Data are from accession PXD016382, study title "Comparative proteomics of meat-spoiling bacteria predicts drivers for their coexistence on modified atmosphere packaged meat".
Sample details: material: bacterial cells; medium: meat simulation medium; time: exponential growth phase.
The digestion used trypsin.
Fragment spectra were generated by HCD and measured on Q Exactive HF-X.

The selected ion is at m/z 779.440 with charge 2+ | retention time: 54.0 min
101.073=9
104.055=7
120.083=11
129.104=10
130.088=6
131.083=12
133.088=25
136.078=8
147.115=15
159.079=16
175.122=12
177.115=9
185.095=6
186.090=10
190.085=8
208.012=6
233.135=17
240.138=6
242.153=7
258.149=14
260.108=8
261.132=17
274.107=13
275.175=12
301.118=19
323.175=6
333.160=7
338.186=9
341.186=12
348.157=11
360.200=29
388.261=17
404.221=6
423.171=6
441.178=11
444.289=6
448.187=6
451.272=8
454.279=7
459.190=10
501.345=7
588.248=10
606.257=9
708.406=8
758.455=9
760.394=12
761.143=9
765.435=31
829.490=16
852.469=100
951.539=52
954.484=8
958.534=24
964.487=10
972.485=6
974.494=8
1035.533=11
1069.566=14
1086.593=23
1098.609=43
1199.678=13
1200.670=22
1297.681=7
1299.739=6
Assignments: 101.073 [imm Q], 129.104 [a2], 130.088 [y1-NH3], 147.115 [y1], 240.138 [b3-H2O], 258.149 [b3], 275.175 [y2], 341.186 [b4-H2O], 388.261 [y3], 501.345 [y4], 758.455 [y6], 829.490 [y7], 958.534 [y8], 1069.566 [y9-NH3], 1086.593 [y9], 1199.678 [y10]
Sequence: VGTTLQEAEQILQK
Confidence in the match: almost certain, 99%
Also possible: none found
Theoretical neutral mass: 1556.8410 Da; Cleavages seen: 10 of 13; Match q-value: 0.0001; Protein's organism: Brochothrix thermosphacta; Measured neutral mass: 1556.865 Da; Stretches of unproven order: V1-T3, E9-Q10
Likely interfering peptide: SADGQFVSGGSILYR (2+), giving 159.079 [b2], 175.122 [y1], 274.107 [b3], 338.186 [y2], 451.272 [y3], 459.190 [b5], 606.257 [b6], 765.435 [y7], 852.469 [y8], 951.539 [y9], 1098.609 [y10]